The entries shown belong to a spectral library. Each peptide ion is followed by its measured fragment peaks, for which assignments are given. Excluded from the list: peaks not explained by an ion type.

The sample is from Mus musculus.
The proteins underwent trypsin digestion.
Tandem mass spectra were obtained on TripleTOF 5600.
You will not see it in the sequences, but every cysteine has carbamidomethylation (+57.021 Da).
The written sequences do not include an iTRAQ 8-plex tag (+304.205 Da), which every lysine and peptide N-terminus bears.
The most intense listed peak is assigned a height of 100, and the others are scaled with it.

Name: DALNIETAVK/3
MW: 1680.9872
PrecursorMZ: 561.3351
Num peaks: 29
102.054 2 E immonium
145.097 5 internal-TA-CO
173.092 3 internal-TA
200.139 4 internal-LN-CO
215.140 1 internal-IE-CO
228.134 4 internal-LN
243.135 2 internal-IE
305.211 5 whole tag
420.237 48 b1+
451.316 41 y1+
463.279 7 a2+
491.274 58 b2+
550.385 23 y2+
576.363 8 a3+
604.359 39 b3+
621.422 10 y3+
690.407 6 a4+
700.395 2 b4-H2O+
701.376 1 b4-NH3+
718.402 100 b4+
722.471 12 y4+
803.491 3 a5+
831.487 18 b5+
833.503 3 y5-H2O+
851.515 5 y5+
943.510 1 b6-NH3+
960.534 6 b6+
1043.568 5 b7-H2O+
1061.577 2 b7+
Match confidence: 99%

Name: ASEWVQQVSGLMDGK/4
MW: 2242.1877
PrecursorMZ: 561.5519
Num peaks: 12
159.092 62 W immonium
305.211 47 whole tag
376.248 44 b1+
451.326 100 y1+
463.284 28 b2+
490.325 27 y2-H2O+
508.338 33 y2+
592.331 62 b3+
623.362 55 y3+
724.390 22 y11-H2O++
778.395 44 b4+
877.469 34 b5+
Match confidence: 99%